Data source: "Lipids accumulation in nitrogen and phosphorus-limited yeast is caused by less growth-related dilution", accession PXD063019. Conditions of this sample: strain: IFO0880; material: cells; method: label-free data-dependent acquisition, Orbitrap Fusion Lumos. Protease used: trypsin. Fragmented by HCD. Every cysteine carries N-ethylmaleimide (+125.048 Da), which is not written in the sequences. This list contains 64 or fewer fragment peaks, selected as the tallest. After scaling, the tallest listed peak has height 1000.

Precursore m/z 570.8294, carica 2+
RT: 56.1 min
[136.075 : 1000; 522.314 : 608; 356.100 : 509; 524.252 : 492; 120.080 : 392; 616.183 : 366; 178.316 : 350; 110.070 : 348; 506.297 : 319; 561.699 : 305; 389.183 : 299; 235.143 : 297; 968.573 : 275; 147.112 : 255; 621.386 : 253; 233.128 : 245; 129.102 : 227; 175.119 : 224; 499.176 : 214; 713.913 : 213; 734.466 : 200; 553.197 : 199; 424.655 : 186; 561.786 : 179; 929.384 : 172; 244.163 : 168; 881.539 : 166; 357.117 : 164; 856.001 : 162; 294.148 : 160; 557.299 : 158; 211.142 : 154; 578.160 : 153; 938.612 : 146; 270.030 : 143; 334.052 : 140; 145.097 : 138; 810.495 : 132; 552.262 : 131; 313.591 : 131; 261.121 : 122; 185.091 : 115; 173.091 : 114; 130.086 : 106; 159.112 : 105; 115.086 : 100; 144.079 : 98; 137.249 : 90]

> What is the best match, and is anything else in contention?
1. TASFLVPHLR (confidence 0.99)

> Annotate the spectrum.
522.314 → y4
120.080 → immonium F
110.070 → immonium H
389.183 → b4-18
968.573 → y8
621.386 → y5
175.119 → y1
734.466 → y6
881.539 → y7
145.097 → a2
173.091 → b2

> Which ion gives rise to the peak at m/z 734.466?
The ion y6 gives the peak at m/z 734.466; it corresponds to the last 6 residues (LVPHLR), charge 1+.

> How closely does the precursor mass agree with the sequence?
Theory gives m/z 570.8298; the error is then -0.8 ppm.

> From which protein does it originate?
Uncharacterized protein (FGENESH: predicted gene_10.252, A0A0K3CIR1, Rhodotorula toruloides), residues 47 to 56; the same sequence is also encoded elsewhere (other genes: 1).